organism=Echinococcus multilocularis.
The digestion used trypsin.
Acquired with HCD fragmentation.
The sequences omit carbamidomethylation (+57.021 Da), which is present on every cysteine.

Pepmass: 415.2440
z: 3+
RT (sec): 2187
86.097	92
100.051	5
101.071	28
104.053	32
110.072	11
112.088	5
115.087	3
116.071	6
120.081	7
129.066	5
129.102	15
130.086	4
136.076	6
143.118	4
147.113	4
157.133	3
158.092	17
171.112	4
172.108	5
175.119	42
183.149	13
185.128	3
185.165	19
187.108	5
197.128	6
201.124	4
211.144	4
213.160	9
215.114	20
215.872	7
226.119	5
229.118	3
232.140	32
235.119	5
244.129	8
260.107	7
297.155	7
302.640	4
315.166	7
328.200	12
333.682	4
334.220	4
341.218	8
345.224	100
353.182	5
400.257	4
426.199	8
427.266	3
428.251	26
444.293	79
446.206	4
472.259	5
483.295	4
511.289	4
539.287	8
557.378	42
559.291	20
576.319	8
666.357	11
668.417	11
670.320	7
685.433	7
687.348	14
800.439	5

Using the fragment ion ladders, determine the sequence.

Neutral mass 1242.710 Da (precursor m/z 415.2440, 3+).

The y-ion series, read from the C-terminus, with a start of 19.018 (water plus a proton):
y1 175.119: +156.101 = R
y2 232.140: +57.021 = G
y3 345.224: +113.084 = L/I
y4 444.293: +99.069 = V
y5 557.378: +113.085 = L/I
y6 685.433: +128.055 = Q
Taking the last y ion from MH+ leaves 558.28 = an unassigned stretch

In the b series, reading runs from the N-terminus and begins at a proton (1.007):
b2 244.129: +243.122 = a gap that may be D + K, or R + S (this step gives no order)
b3 315.166: +71.037 = A
b4 428.251: +113.085 = L/I
b5 559.291: +131.040 = M
b6 687.348: +128.057 = Q
b7 800.439: +113.091 = L/I

Putting the steps together: [gap 243.122]ALMQLVLGR. This is not a full sequence. Mass does not tell L from I, so L stands for either.

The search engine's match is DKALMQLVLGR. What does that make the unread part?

- DK: calculated 243.122, observed 243.122
The peptide's calculated mass is 1242.712 Da.

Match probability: 98%
Labelled peaks: immonium L/I 86.097 | immonium Q 101.071 | immonium M 104.053 | immonium R-NH3 112.088 | int LG-CO 143.118 | int AL-CO 157.133 | y1-NH3 158.092 | int LG 171.112 | y1 175.119 | int AL 185.128 | int LV-CO 185.165 | int LV 213.160 | y2-NH3 215.114 | b2-H2O 226.119 | y2 232.140 | b2 244.129 | int MQ 260.107 | b3-H2O 297.155 | b3 315.166 | y3-NH3 328.200 | int QLV 341.218 | y3 345.224 | a4 400.257 | y4-NH3 427.266 | b4 428.251 | y4 444.293 | int MQLV 472.259 | y5 557.378 | b5 559.291 | b6-NH3 670.320 | y6 685.433 | b6 687.348 | b7 800.439